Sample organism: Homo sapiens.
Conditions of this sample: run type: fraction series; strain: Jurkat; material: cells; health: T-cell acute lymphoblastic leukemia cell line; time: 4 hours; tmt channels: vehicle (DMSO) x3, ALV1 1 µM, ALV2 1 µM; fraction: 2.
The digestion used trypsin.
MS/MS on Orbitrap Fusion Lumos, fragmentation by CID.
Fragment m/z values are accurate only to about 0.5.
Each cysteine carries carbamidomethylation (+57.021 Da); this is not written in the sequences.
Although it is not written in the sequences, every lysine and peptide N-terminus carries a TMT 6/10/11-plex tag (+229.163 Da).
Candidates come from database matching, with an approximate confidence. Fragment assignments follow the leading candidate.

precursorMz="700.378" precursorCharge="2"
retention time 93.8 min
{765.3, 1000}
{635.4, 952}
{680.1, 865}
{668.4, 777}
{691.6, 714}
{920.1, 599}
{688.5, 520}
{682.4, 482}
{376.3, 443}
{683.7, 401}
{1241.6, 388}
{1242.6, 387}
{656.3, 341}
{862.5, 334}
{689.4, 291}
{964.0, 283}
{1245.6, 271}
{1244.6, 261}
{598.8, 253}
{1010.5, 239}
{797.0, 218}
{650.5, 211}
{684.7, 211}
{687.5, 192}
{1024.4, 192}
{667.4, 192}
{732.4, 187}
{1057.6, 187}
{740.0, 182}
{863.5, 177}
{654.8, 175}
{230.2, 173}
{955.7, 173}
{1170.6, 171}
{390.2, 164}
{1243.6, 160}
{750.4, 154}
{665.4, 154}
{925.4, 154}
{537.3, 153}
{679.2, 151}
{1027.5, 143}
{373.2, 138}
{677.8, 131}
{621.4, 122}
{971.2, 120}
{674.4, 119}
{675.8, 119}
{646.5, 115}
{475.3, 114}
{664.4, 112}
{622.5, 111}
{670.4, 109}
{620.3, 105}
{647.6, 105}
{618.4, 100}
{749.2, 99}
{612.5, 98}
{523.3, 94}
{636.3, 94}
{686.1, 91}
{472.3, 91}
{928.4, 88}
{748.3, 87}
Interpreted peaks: y_1 376.3, b_1 390.2, y_2 475.3, b_2 537.3, y_3-NH3 618.4, y_3 635.4, y_3 M+1 636.3, precursor-H2O²⁺ 691.6, y_4-H2O 732.4, y_4 750.4, b_4 765.3, y_5 863.5, b_5 925.4, y_6 1010.5, b_6 1024.4
Rank 1: CFLDCVK (near certain)
Theoretical neutral mass: 1398.7405 Da; Intensity explained: 30%; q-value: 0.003; Source protein: Mitochondrial import inner membrane translocase subunit Tim9 (TIMM9, Q9Y5J7); Residues: 28-34; Termini: one end was not made by the enzyme; Residues the ladder does not order: none